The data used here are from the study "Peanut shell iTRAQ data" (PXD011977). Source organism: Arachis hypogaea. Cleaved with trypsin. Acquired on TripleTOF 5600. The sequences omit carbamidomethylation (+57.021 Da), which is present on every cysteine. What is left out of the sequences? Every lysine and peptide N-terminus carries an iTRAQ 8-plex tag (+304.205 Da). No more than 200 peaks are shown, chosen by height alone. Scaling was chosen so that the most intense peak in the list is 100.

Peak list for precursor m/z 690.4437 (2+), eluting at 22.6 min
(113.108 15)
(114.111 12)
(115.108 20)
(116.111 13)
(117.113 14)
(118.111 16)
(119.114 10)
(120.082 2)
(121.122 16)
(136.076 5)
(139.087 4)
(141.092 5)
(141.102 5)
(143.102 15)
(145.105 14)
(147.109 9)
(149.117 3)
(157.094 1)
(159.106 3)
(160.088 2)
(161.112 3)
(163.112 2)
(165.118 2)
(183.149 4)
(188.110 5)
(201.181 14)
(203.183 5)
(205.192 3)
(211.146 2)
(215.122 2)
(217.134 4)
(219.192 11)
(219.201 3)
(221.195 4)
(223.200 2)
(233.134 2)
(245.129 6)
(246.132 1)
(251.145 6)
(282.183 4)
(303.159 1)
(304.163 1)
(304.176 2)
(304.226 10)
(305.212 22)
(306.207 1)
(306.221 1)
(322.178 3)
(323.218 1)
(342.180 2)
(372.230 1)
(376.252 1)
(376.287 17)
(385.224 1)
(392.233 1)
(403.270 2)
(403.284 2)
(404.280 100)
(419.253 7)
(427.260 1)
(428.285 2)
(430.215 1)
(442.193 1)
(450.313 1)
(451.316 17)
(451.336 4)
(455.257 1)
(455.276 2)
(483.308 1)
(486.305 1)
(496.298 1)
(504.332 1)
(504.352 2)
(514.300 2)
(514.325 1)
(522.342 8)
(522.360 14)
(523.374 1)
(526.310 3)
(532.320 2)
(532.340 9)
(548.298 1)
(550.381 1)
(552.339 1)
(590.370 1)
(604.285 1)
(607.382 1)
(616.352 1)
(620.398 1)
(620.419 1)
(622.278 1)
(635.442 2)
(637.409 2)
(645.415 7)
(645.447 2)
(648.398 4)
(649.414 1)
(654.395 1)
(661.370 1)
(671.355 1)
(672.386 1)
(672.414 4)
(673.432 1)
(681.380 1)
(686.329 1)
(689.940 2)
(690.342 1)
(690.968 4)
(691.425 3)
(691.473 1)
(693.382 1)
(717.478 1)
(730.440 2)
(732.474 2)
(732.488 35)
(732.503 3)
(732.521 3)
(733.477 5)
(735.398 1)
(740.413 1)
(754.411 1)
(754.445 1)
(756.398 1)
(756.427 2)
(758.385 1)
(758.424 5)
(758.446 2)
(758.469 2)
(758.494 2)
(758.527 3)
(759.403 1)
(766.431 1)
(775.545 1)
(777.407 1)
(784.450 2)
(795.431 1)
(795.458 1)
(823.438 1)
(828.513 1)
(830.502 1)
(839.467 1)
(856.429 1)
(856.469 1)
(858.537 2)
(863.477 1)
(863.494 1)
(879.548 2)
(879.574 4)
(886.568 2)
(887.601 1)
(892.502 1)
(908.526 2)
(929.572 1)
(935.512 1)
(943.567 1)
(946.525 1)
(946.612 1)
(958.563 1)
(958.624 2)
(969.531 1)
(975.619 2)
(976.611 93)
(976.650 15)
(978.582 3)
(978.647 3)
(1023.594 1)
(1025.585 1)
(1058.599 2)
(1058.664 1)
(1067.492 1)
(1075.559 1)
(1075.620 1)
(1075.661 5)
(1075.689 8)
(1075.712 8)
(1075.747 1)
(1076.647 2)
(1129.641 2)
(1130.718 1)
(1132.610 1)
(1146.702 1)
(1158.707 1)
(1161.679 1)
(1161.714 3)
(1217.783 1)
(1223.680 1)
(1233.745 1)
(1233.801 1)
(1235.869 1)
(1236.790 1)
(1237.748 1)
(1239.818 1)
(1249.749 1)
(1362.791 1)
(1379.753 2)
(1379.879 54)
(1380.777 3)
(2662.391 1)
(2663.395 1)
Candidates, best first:
* VPFPIAK (0.99)
PTMs: only the fixed ones
Error: -5.0 ppm
Share of listed intensity explained: 55%
Cleavages seen: 6 of 6
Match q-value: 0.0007
Residues whose order the peaks leave open: none
Ions assigned: reporter = 113.11; reporter = 114.11; reporter = 115.11; reporter = 116.11; reporter = 117.11; reporter = 118.11; reporter = 119.11; reporter = 121.12; internal PI-CO = 183.15; internal PI = 211.15; internal PF-CO = 217.13; internal PF = 245.13; internal PF iso1 = 246.13; intact tag = 305.21; internal PFP = 342.18; a1 = 376.29; b1 = 404.28; y1 = 451.32; y2 = 522.36; a3 = 620.40; y3 = 635.44; b3 = 648.40; y4 = 732.49; b5 = 858.54; y5 = 879.55; b6 = 929.57; y6 = 976.61; p = 1379.88